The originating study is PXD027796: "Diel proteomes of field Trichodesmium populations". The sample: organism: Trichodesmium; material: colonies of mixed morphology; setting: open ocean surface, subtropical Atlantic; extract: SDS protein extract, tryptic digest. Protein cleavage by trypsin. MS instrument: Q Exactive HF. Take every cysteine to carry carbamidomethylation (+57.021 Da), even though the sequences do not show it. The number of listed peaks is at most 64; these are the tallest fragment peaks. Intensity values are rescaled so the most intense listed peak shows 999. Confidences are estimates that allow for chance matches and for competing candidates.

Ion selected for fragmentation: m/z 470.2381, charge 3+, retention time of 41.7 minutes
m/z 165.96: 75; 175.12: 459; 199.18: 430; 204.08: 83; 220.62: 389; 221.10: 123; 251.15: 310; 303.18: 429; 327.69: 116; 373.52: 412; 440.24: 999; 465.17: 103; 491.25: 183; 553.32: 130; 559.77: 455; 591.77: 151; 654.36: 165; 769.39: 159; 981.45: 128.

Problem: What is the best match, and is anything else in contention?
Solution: LLHM(ox)EDTLHQR (confidence 99%)

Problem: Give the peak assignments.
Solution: 175.12 [y1], 199.18 [a2], 220.62 [y3^2], 251.15 [int(LH)], 303.18 [y2], 327.69 [y5^2], 440.24 [y3], 553.32 [y4], 559.77 [y9-64^2], 591.77 [y9^2], 654.36 [y5], 769.39 [y6]

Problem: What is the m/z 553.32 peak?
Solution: m/z 553.32 is labelled y4, which refers to the last 4 residues (LHQR), charge 1+.

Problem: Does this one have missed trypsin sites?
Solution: The peptide contains none.